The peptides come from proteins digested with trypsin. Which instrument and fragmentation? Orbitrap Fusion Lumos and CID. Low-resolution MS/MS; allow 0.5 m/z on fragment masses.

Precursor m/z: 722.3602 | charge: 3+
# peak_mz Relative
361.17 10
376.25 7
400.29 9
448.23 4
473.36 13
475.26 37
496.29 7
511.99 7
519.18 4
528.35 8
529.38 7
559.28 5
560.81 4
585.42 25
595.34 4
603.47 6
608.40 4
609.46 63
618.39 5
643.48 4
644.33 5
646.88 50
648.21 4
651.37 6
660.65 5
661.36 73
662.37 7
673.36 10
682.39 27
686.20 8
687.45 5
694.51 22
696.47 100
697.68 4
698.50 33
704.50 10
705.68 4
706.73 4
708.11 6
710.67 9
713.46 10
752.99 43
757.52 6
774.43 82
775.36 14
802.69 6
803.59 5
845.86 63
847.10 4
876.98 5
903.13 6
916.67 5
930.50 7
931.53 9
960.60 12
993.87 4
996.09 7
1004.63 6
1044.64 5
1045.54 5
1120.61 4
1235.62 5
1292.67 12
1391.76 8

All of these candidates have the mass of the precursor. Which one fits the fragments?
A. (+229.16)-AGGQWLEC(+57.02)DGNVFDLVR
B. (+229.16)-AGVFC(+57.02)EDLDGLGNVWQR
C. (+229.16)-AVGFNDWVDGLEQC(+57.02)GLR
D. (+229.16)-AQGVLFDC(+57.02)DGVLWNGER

D
b and y ions that find a matching peak: 1 for A, 1 for B, 1 for C and 16 for D.

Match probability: 0.99
Fragment ions:
  696.47 b11^2
  774.43 y6
  661.36 y5
  845.86 b13^2
  609.46 b9-18^2
  646.88 b10^2
  752.99 b12^2
  475.26 y4
  698.50 b5
  585.42 b4
  775.36 y6 iso1
  960.60 b7
  1292.67 b10
  361.17 y3
  931.53 b15^2
  1391.76 b11
  662.37 y5 iso1
  930.50 y8
  996.09 b16^2
  603.47 y10^2
  903.13 b14^2
  687.45 b11-18^2
  644.33 y5-17
  1045.54 y9
  618.39 b9^2
  1235.62 b9
  560.81 b8^2
  1120.61 b8